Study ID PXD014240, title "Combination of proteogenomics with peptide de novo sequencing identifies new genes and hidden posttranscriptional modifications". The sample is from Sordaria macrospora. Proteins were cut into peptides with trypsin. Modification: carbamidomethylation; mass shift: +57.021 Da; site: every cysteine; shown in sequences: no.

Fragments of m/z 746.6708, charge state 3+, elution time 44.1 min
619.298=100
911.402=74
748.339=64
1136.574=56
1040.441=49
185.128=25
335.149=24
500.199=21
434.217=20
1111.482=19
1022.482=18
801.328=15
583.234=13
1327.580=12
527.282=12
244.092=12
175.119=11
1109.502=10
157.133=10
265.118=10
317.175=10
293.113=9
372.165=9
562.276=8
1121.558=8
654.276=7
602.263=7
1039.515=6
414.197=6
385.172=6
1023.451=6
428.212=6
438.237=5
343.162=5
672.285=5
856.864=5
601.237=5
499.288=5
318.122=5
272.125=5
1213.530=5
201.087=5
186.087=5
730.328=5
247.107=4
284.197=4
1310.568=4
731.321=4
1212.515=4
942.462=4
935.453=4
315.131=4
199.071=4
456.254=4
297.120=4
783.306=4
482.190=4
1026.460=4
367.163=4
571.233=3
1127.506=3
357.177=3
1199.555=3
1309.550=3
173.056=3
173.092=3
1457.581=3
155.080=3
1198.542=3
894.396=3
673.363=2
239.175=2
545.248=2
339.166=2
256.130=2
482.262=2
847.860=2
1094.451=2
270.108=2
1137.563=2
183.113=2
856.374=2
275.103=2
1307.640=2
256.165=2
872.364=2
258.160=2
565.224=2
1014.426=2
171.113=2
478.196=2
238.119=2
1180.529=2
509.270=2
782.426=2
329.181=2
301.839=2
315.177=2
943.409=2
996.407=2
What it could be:
* IAVGDAPGTEDTAEYEGQVCR: 0.99
PTMs: only the fixed ones
Formula: C92H144N26O37S
Calculated mass: 2236.9906 Da
Precursor mass error: -0.0 ppm
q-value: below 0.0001
Protein: tRNA-binding domain-containing protein (SMACR_01042, A0A8S8ZTN3)
Protein's organism: Sordaria macrospora
Specificity: one end was not made by the enzyme
Order not shown by the fragments: I1-A2, G4-D5, P7-D11
Ions assigned: 619.298 y5; 911.402 y7; 748.339 y6; 1040.441 y8; 185.128 b2; 335.149 y2; 500.199 int. PGTED; 434.217 y3; 1111.482 y9; 1327.580 b14; 527.282 b6; 244.092 int. GDA; 175.119 y1; 1109.502 b12-H2O; 157.133 a2; 265.118 int. EY-CO; 293.113 int. EY; 562.276 y4; 602.263 y5-NH3; 414.197 int. EGQV; 385.172 int. PGTE; 438.237 b5-H2O; 343.162 int. AVGD; 499.288 a6; 318.122 y2-NH3; 272.125 int. VGD; 201.087 int. AE; 186.087 int. GQ; 730.328 y6-H2O; 284.197 b3; 731.321 y6-NH3; 1212.515 y10; 315.131 int. EGQ; 456.254 b5; 297.120 int. EGQ-H2O; 1026.460 b11; 1127.506 b12; 1199.555 b13 isotope; 1309.550 y11-H2O; 173.056 int. GD; 173.092 int. TA; 155.080 int. PG; 1198.542 b13; 545.248 y4-NH3; 256.130 int. PGT; 847.860 y15-NH3++; 1094.451 y9-NH3; 856.374 y15++; 275.103 int. EY-H2O; 171.113 int. AV; 478.196 int. YEGQ; 238.119 int. PGT-H2O; 1180.529 b13-H2O; 509.270 b6-H2O